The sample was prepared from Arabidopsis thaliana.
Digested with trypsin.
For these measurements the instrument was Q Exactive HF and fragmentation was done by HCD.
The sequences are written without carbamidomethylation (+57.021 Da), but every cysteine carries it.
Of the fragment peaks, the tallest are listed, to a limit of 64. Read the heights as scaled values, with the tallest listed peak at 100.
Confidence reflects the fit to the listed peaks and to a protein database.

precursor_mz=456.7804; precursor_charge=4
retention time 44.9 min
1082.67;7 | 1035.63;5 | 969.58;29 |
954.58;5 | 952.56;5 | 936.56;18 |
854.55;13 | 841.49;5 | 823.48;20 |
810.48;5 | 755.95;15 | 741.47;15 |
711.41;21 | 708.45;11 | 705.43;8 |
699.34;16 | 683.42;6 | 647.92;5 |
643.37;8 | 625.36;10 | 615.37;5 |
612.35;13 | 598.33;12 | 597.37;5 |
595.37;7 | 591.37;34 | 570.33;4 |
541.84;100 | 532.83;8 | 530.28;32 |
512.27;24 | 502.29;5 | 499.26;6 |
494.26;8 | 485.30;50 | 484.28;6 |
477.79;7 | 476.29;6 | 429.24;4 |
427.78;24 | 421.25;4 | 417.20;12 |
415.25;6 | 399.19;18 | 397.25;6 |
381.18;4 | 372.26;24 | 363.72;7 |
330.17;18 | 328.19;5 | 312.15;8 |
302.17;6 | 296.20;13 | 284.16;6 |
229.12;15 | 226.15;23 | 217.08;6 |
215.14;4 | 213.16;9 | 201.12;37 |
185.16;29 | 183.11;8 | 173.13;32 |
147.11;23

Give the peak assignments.
147.11	y1 +K
372.26	y3 +PK
741.47	y6 +NRV
854.55	y7 +I
427.78	y7++
969.58	y8 +D
485.30	y8++
1082.67	y9 +I
541.84	y9++
591.37	y10++ +V
647.92	y11++ +I
705.43	y12++ +D
755.95	y13++ +T
201.12	b2 +LS
415.25	b4 +LT
530.28	b5 +D
643.37	b6 +I
952.56	y8-NH3
476.29	y8-H2O++
532.83	y9-H2O++
183.11	b2-H2O
296.20	b3-H2O
397.25	b4-H2O
512.27	b5-H2O
625.36	b6-H2O
173.13	a2
502.29	a5
615.37	a6
185.16	int. IV-CO
213.16	int. IV
215.14	int. LT
217.08	int. TD
226.15	int. PK
229.12	int. DI
284.16	int. SLT-H2O
302.17	int. SLT
312.15	int. LTD-H2O
328.19	int. DIV
330.17	int. LTD
417.20	int. SLTD
429.24	int. TDIV
499.26	int. DINR

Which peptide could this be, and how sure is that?
  LSLTDIVIDINRVPKK (99%)

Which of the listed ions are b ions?
b2, b4, b5 and b6.

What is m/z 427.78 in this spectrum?
m/z 427.78 is labelled y7++, which refers to the last 7 residues (INRVPKK), charge 2+.

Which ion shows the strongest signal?
Identity of m/z 541.84: y9++ - the last 9 residues (IDINRVPKK), charge 2+.